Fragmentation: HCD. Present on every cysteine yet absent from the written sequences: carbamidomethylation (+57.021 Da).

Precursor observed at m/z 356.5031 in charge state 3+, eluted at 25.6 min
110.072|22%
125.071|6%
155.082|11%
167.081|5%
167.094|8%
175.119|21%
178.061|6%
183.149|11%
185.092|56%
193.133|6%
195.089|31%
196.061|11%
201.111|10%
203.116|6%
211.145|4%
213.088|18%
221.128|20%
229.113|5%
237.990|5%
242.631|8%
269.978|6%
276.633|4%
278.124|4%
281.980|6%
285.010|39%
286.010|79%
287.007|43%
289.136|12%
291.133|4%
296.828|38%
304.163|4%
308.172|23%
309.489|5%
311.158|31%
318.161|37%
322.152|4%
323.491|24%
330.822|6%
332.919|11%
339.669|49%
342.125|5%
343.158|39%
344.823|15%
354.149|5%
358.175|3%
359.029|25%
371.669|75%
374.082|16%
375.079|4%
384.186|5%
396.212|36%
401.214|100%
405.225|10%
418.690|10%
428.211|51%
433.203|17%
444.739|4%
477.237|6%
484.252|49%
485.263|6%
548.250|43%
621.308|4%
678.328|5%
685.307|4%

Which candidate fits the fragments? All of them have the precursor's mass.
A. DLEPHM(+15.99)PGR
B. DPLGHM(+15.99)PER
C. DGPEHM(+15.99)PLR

Candidate B. Count the b and y ions that match: 2 for A, 10 for B and 3 for C.

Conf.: confident, 99%
What each peak is: 110.072 is H immonium | 175.119 is y1 | 185.092 is a2 | 201.111 is y3++ | 213.088 is b2 | 304.163 is y2 | 308.172 is int LGH | 311.158 is y5-CH4SO++ | 318.161 is y8+++ | 339.669 is y6-CH4SO++ | 342.125 is int GHM(+15.99) | 343.158 is y5++ | 371.669 is y6++ | 384.186 is y3-NH3 | 396.212 is y7-CH4SO++ | 401.214 is y3 | 405.225 is int PLGH | 428.211 is y7++ | 484.252 is y4-CH4SO | 548.250 is y4 | 621.308 is y5-CH4SO | 678.328 is y6-CH4SO | 685.307 is y5